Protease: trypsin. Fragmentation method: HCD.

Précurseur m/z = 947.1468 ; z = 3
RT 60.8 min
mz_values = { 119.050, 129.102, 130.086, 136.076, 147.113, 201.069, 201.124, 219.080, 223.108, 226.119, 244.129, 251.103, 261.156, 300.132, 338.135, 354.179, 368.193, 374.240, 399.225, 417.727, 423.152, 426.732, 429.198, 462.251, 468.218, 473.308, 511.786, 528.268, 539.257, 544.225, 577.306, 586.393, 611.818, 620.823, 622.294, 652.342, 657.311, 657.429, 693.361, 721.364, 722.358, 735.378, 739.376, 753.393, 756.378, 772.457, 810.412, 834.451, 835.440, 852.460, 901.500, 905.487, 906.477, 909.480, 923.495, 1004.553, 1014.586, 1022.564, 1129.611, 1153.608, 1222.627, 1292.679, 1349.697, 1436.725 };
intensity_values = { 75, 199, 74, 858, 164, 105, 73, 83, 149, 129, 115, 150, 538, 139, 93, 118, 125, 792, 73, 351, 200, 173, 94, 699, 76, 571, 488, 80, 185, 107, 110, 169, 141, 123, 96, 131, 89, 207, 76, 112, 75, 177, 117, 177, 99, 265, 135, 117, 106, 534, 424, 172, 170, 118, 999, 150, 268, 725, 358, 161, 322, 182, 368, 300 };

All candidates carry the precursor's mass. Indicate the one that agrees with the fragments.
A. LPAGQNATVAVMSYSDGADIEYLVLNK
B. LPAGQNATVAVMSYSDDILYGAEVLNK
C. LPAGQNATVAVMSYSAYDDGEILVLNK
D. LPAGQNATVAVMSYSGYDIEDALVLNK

D

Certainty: high, 95%
Annotation: {"147.113": "y1", "261.156": "y2", "374.240": "y3", "473.308": "y4", "586.393": "y5", "657.429": "y6", "772.457": "y7", "901.500": "y8", "1014.586": "y9", "1129.611": "y10", "1292.679": "y11", "1349.697": "y12", "1436.725": "y13", "652.342": "b7", "753.393": "b8", "852.460": "b9", "923.495": "b10", "1022.564": "b11", "1153.608": "b12", "129.102": "y1-H2O", "130.086": "y1-NH3", "244.129": "y2-NH3", "735.378": "b8-H2O", "834.451": "b9-H2O", "905.487": "b10-H2O", "906.477": "b10-NH3", "1004.553": "b11-H2O", "1222.627": "b13-H2O", "201.069": "int MS-H2O", "201.124": "int TV", "219.080": "int MS", "223.108": "int SY-CO", "226.119": "int PAG", "251.103": "int SY", "300.132": "int GQN", "338.135": "int SYS", "354.179": "int PAGQ", "399.225": "int DALV", "423.152": "int SGYD", "429.198": "int IEDA", "468.218": "int PAGQN", "539.257": "int PAGQNA", "136.076": "Imm-Y"}